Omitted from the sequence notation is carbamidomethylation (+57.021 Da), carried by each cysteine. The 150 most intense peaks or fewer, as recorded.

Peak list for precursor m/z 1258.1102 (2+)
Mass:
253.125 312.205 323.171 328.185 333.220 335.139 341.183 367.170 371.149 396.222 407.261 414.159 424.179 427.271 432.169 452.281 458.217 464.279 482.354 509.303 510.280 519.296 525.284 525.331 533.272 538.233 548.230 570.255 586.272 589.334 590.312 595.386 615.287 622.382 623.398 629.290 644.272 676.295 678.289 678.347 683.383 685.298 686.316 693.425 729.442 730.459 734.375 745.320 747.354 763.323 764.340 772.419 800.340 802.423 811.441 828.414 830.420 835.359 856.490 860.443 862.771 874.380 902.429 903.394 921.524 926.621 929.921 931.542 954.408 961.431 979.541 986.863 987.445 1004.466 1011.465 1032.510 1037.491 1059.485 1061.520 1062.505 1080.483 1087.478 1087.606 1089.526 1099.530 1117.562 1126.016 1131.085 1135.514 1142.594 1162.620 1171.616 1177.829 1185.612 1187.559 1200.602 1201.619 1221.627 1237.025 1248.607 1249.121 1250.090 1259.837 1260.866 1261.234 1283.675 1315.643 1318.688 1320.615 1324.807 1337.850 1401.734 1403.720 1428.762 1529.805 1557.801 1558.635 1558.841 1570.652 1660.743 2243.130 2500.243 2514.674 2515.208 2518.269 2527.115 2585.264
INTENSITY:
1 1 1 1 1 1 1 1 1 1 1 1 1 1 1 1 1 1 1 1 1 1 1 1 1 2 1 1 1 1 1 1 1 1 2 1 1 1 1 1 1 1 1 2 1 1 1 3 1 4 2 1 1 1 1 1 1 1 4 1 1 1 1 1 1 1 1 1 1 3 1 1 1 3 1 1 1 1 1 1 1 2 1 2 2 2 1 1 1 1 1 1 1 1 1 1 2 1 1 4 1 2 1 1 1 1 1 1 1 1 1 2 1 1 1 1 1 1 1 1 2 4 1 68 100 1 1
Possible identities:
  GPLAGILAYTEDQVVSTDFNGNPH (90%)
Explained intensity: 30% | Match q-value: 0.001 | Protein's organism: Mus musculus | Peptide ends: one end was not made by the enzyme
Matched peaks: {"2515.208": "precursor", "856.490": "b9", "538.233": "y5", "693.425": "b8", "1201.619": "b12", "1087.478": "y10", "509.303": "b6", "800.340": "y7", "685.298": "y6", "622.382": "b7", "367.170": "y3", "1080.483": "y20-NH3++", "253.125": "y2", "903.394": "y16-NH3++", "396.222": "b5"}

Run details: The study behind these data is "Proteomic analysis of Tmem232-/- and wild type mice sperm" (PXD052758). The material is from Mus musculus. Sample conditions: material: sperm from caudal epididymis; time: 8 weeks old; multiplexed genotypes: Tmem232 knockout and wild type. Enzyme: trypsin. Acquisition instrument: timsTOF Pro. Multiply charged fragments may be listed at their singly charged m/z, since the data were charge-deconvoluted.